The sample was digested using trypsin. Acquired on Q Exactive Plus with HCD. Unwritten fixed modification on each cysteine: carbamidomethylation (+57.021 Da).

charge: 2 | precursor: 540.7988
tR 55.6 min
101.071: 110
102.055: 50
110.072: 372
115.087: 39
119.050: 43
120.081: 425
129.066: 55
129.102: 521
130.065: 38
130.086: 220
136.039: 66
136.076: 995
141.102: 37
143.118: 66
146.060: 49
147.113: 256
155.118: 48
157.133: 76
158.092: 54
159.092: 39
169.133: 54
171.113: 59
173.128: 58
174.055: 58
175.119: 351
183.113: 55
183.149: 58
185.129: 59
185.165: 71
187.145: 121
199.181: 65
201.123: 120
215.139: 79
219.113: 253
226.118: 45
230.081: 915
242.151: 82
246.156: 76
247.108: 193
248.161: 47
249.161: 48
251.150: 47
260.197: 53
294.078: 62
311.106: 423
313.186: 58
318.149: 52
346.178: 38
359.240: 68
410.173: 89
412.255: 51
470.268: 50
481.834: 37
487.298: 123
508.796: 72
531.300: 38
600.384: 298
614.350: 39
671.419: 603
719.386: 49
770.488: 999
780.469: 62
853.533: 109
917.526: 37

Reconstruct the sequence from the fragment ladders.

The precursor m/z of 540.7988 at charge 2+ translates to a neutral mass of 1079.583 Da.

y series from the C-terminal end, starting value H2O + H+ (19.018):
y1 175.119: +156.101 = R
y2 246.156: +71.037 = A
y3 359.240: +113.084 = L/I
y4 487.298: +128.058 = Q
y5 600.384: +113.086 = L/I
y6 671.419: +71.035 = A
y7 770.488: +99.069 = V
y8 917.526: +147.038 = M(+15.99)
MH+ exceeds the last y ion by 163.06, corresponding to Y

b ladder as read from the N-terminus, with a proton (1.007) as the base:
b2 311.106: +310.099 = a gap that fits M(+15.99) + Y (order open)
b3 410.173: +99.067 = V

The peptide in the match is YM[Oxidation]VALQIAR, at 1079.580 Da by calculation. These steps cannot tell L from I.

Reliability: 99%
Labelled peaks: 101.071 (Imm-Q), 136.076 (Imm-Y), 143.118 (internal VA-CO), 157.133 (internal AL-CO), 158.092 (y1-NH3), 171.113 (internal VA), 175.119 (y1), 185.129 (internal AL), 242.151 (internal LQ), 246.156 (y2), 247.108 (b2-CH4SO), 311.106 (b2), 313.186 (internal ALQ), 318.149 (internal M[Oxidation]VA), 346.178 (b3-CH4SO), 359.240 (y3), 410.173 (b3), 412.255 (internal VALQ), 470.268 (y4-NH3), 487.298 (y4), 508.796 (prec-CH4SO++), 600.384 (y5), 671.419 (y6), 770.488 (y7), 917.526 (y8)